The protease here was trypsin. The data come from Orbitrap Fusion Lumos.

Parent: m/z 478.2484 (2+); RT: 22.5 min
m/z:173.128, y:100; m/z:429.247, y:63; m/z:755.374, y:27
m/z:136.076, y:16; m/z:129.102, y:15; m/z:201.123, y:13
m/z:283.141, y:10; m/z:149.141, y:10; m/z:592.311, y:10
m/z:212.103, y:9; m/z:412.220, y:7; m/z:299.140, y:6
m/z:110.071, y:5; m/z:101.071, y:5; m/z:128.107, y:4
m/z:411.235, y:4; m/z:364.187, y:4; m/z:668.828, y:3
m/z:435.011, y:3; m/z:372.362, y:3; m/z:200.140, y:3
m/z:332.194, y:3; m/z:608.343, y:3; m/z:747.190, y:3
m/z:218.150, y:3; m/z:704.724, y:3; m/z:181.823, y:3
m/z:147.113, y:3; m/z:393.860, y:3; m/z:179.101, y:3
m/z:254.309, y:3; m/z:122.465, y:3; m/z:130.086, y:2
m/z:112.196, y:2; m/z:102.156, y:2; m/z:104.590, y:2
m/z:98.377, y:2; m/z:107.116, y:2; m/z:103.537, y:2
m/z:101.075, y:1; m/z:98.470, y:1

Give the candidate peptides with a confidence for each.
{"TVYYPNAK": "99%"}

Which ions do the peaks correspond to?
mz,ion
129.102,y1-18
130.086,y1-17
136.076,Imm-Y
147.113,y1
173.128,a2
200.140,y2-18
201.123,b2
212.103,internal PN
218.150,y2
283.141,internal PNA
332.194,y3
364.187,b3
411.235,y4-18
412.220,y4-17
429.247,y4
592.311,y5
755.374,y6

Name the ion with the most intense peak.
Ion a2 is the peak at m/z 173.128: the first 2 residues (TV), charge 1+, minus CO.